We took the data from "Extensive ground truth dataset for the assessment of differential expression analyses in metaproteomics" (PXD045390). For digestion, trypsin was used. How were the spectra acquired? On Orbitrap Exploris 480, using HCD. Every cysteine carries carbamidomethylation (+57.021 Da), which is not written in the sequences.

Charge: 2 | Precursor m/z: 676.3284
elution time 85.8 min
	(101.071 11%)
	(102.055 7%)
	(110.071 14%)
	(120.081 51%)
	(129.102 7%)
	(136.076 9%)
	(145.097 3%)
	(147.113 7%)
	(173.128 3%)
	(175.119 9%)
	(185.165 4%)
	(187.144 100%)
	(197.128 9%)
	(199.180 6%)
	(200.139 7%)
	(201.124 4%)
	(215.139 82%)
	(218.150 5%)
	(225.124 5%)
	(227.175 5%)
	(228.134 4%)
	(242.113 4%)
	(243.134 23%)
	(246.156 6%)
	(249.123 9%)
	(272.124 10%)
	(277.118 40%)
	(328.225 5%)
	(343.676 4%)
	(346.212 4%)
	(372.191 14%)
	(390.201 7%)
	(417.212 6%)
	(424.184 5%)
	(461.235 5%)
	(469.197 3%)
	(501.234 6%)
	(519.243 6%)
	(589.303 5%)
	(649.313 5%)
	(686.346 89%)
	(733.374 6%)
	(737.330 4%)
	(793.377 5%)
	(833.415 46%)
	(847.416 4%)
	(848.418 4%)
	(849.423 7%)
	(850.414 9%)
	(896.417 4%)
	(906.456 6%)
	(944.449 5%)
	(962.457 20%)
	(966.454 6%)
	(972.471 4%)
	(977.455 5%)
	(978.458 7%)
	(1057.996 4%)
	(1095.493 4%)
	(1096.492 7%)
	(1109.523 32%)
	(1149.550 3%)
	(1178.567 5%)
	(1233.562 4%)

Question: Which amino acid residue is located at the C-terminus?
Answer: It is lysine (K).

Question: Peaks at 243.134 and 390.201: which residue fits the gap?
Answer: Peak-to-peak difference 147.067; matches phenylalanine (F), residue mass 147.068.

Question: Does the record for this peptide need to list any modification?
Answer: Modifications to report: none.

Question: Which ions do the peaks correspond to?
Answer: y1 at 147.113 | y2 at 218.150 | y3 at 346.212 | y4 at 461.235 | y6 at 686.346 | y6++ at 343.676 | y7 at 833.415 | y7++ at 417.212 | y8 at 962.457 | y9 at 1109.523 | b2 at 243.134 | b3 at 390.201 | b4 at 519.243 | y1-H2O at 129.102 | y2-H2O at 200.139 | y2-NH3 at 201.124 | y8-H2O at 944.449 | b2-H2O at 225.124 | b3-H2O at 372.191 | b4-H2O at 501.234 | a1 at 102.055 | a2 at 215.139 | internal-FE-CO at 249.123 | internal-FE at 277.118 | internal-FEF at 424.184 | Imm-Q at 101.071 | Imm-F at 120.081

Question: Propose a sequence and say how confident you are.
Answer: EIFEFPQDQAK (0.99)

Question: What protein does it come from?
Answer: DnaJ-like chaperone (RL3321, Q1ME19, Rhizobium johnstonii), residues 70 to 80 (not unique: other genes encoding it, 11).

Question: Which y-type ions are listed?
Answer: y1, y2, y3, y4, y6, y7, y8 and y9.

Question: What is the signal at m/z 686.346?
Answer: m/z: 686.346 | Ion: y6 | Description: the last 6 residues (PQDQAK), charge 1+

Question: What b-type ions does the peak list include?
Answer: b2, b3 and b4.